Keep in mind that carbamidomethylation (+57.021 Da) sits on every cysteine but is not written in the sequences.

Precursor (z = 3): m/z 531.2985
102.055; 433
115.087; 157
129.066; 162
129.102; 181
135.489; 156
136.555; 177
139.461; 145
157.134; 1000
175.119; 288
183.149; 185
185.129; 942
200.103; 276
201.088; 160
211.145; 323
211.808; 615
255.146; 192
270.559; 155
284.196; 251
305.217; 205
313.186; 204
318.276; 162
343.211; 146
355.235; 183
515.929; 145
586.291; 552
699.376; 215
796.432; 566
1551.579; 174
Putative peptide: ALVALGAAEPLNEAPR, confident, 99%
PTMs: none
Elemental formula: C70H118N20O22
Theoretical neutral mass: 1590.8730 Da
Mass error: +0.4 ppm
Matched intensity: 73%
Bond coverage: 8 of 15
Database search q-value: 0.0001
From protein: Cobalamin adenosyltransferase (H16_A3090, Q0K756)
Location: 134-149
Observed mass: 1590.874 Da
Order not fixed by the main ion series: A1-L2, L5-E9, N12-E13, A14-P15
Interpreted peaks:
102.055; 433 <imm. E>
115.087; 157 <unassigned>
129.066; 162 <GA internal>
129.102; 181 <unassigned>
135.489; 156 <unassigned>
136.555; 177 <unassigned>
139.461; 145 <unassigned>
157.134; 1000 <a2+>
175.119; 288 <y1+>
183.149; 185 <PL-CO internal>
185.129; 942 <b2+>
200.103; 276 <GAA internal>
201.088; 160 <AE internal>
211.145; 323 <PL internal>
211.808; 615 <unassigned>
255.146; 192 <y2-NH3+>
270.559; 155 <unassigned>
284.196; 251 <b3+>
305.217; 205 <unassigned>
313.186; 204 <ALGA internal>
318.276; 162 <unassigned>
343.211; 146 <y3+>
355.235; 183 <b4+>
515.929; 145 <unassigned>
586.291; 552 <y5+>
699.376; 215 <y6+>
796.432; 566 <y7+>
1551.579; 174 <unassigned>

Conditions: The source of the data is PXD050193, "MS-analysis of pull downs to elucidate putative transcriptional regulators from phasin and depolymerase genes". The sample derives from Cupriavidus necator H16. Biotinylated promoter DNA on streptavidin magnetic beads pulled down proteins from French-press lysates. Eluates were separated by SDS-PAGE, then in-gel reduced, alkylated and trypsin-digested, and desalted on C18 StageTips. Analysis used a 50 cm C18 nanoLC column on a Q Exactive HF, DDA top10 HCD. Conditions of this sample: strain: Re2058/pCB113 (derived from H16); material: promoter pull-down eluate from crude protein extract; medium: mineral salts medium with canola oil and urea; treatment: promoter DNA pull-down. The enzyme used for digestion was trypsin. Instrument for these spectra: Q Exactive HF. Multiply charged fragments may be listed at their singly charged m/z, since the data were charge-deconvoluted.